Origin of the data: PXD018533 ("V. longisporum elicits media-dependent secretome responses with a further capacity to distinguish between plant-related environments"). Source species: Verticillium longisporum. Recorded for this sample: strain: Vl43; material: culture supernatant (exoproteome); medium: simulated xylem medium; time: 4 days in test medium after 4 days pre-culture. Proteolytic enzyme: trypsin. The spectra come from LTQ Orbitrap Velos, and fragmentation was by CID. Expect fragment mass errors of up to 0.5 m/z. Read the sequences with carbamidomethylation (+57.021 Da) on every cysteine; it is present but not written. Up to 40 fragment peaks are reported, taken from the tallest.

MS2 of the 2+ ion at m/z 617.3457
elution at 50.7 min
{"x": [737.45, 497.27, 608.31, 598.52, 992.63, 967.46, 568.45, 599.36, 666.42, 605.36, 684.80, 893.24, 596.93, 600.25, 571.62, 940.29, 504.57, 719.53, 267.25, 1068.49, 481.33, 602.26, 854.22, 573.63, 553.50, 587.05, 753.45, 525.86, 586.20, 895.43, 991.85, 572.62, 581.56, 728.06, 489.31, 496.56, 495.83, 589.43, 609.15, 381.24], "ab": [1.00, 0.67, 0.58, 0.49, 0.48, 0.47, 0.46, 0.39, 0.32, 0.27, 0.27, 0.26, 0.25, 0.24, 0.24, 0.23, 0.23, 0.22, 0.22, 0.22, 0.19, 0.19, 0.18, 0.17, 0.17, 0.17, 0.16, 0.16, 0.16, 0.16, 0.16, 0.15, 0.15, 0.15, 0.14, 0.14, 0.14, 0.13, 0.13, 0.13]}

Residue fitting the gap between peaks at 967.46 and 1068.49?
The difference is 101.03, which corresponds to threonine (T), residue mass 101.05.

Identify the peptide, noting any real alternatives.
AAVVGVAGQTLTF (prob. 0.99)

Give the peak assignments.
267.25  y2
481.33  y4
666.42  y6
737.45  y7
992.63  y10
497.27  b6
568.45  b7
753.45  b9
967.46  b11
1068.49  b12
608.31  precursor-H2O^2

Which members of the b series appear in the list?
b6, b7, b9, b11 and b12.

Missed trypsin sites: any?
No, none.